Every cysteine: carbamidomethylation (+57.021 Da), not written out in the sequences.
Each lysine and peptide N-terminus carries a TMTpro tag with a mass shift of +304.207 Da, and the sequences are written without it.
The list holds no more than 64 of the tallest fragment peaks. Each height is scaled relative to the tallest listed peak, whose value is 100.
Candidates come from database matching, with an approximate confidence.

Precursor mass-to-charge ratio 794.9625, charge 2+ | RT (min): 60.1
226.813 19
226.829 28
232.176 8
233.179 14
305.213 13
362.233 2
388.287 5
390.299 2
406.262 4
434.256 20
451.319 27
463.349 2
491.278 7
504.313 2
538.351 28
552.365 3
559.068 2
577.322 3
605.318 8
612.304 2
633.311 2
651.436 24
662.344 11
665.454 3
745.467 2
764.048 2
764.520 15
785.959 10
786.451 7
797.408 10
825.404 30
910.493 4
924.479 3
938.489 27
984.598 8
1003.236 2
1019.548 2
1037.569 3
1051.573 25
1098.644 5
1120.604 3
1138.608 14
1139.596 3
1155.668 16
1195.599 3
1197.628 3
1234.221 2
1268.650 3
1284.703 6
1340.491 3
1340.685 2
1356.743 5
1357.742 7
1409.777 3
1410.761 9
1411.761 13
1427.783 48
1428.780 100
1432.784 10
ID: EGNGYLLSK (secure)
PTMs: only the fixed ones
Molecular formula: C59[13C]14H119N13[15N]4O21
Monoisotopic mass: 1587.9118 Da
Error: -0.8 ppm
Explained intensity: 49%
Cleavages seen: 8 of 8
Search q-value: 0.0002
Order not shown by the fragments: none
Peak annotations:
305.213  whole tag
406.262  a(1)
434.256  b(1)
451.319  y(1)
491.278  b(2)
538.351  y(2)
577.322  a(3)
605.318  b(3)
651.436  y(3)
662.344  b(4)
764.520  y(4)
785.959  parent-H2O++
786.451  parent-NH3++
797.408  a(5)
825.404  b(5)
910.493  a(6)
938.489  b(6)
984.598  y(6)
1051.573  b(7)
1098.644  y(7)
1120.604  b(8)-H2O
1138.608  b(8)
1155.668  y(8)

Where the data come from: For digestion, trypsin was used. Measurements were performed with Orbitrap Fusion Lumos as the instrument.